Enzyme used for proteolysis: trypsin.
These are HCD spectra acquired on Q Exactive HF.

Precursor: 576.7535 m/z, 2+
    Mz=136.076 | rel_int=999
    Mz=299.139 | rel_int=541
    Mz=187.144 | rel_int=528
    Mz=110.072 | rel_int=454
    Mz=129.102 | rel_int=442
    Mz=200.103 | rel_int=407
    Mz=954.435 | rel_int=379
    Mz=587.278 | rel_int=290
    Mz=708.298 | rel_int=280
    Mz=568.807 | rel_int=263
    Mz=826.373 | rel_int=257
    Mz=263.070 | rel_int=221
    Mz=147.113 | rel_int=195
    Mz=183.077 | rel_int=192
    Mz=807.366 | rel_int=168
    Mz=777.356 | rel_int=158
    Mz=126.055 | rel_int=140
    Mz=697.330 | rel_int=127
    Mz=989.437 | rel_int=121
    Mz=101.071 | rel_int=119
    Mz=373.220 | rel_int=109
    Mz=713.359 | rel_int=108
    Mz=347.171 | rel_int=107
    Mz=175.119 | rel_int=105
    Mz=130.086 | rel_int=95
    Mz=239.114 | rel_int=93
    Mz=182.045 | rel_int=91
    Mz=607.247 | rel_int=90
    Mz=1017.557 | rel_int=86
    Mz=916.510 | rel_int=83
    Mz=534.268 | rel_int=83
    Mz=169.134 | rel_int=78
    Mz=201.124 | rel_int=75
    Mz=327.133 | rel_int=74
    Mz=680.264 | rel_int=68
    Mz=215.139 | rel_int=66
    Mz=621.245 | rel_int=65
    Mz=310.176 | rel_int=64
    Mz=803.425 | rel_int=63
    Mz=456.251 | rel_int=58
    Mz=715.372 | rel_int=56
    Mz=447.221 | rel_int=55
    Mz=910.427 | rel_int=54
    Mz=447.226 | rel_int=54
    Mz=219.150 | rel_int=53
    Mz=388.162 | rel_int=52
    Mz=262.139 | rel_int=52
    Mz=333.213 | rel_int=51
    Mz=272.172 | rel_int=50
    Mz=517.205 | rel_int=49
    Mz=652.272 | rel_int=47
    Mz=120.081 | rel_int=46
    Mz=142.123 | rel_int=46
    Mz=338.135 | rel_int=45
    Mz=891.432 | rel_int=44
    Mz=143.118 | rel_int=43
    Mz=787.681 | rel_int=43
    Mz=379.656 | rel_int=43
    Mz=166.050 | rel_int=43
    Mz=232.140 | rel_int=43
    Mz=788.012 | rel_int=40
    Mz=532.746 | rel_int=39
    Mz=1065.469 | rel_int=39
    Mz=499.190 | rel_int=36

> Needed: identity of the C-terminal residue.
K, that is, lysine.

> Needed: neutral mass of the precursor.
The m/z less the proton mass (1.00728), all multiplied by 2, is 1151.492 Da.

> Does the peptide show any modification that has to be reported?
Nope.

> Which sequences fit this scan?
YYEYSHYK
Est. probability: 99%

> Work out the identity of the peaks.
136.076 = imm(Y), 299.139 = a2, 110.072 = imm(H), 129.102 = y1-H2O, 826.373 = y6, 147.113 = y1, 697.330 = y5, 989.437 = y7, 130.086 = y1-NH3, 534.268 = y4, 327.133 = b2, 310.176 = y2, 388.162 = YSH internal, 517.205 = EYSH internal

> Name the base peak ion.
What appears at m/z 136.076 is imm(Y), namely the immonium ion of tyrosine.

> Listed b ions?
b2.

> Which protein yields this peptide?
Protein unc-93 homolog B1 (Unc93b1, Q8VCW4), residues 190 to 197.

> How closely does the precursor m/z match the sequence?
Theoretical m/z = 576.7535, thus error = +0.1 ppm.